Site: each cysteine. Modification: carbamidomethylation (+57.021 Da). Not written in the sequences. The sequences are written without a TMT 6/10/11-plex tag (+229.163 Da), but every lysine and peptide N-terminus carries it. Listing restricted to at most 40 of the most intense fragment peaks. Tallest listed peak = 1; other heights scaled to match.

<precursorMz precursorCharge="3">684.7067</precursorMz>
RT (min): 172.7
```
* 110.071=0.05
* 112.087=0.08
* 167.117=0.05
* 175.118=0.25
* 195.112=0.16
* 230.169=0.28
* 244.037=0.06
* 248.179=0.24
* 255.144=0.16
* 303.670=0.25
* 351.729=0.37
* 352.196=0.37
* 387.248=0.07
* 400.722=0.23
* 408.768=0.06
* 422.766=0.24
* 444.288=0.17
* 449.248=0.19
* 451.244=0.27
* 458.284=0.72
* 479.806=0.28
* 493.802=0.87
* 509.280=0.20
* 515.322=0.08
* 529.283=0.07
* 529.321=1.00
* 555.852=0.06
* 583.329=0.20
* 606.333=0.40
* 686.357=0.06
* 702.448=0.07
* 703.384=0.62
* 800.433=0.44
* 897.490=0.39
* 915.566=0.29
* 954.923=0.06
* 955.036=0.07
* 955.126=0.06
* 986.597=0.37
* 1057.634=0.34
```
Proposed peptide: KDAAAAAPPPPPPS(ph)AR [confident, 99%]
Modified residues: phosphorylation on S14
Elemental formula: C83[13C]8H149N22[15N]2O27P
Calculated mass: 2051.0971 Da
Mass error: +0.6 ppm
Intensity explained: 82%
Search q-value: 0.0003
Protein: Uncharacterized protein (CHLRE_08g371000v5, A0A2K3DH78)
Species: Chlamydomonas reinhardtii
Observed mass: 2051.098 Da
Order not shown by the fragments: K1-D2, P8-A15
Annotated peaks:
b7^2+: 529.321
b6^2+: 493.802
b5^2+: 458.284
y7-H3PO4: 703.384
y8-H3PO4: 800.433
y6-H3PO4: 606.333
y9-H3PO4: 897.490
b6: 986.597
b2^2+: 351.729
y7-H3PO4^2+: 352.196
b7: 1057.634
b5: 915.566
tag ion: 230.169
y6-H3PO4^2+: 303.670
y1: 175.118
b4^2+: 422.766
y8-H3PO4^2+: 400.722
y5-H3PO4: 509.280
y9-H3PO4^2+: 449.248
y5-H3PO4^2+: 255.144
int PP: 195.112
R-NH3 immonium: 112.087
b3^2+: 387.248
b2: 702.448
int PP-CO: 167.117

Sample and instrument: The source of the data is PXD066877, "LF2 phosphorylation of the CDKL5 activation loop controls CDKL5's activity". Species: Chlamydomonas reinhardtii. The study asks how the kinase CDKL5 (LF5) is activated by LF2 and how its loss changes cilia in Chlamydomonas. Purified flagella from wild type and lf5 mutant cells, along with CDKL5 mutant and rescued strains, were compared by TMT-labelled proteomics and phosphoproteomics. Each run holds a TMT mix of several strains. Sample conditions: method: TMT 6-plex, Q Exactive Plus. Proteolytic enzyme: trypsin. The technique used to fragment the peptides was HCD.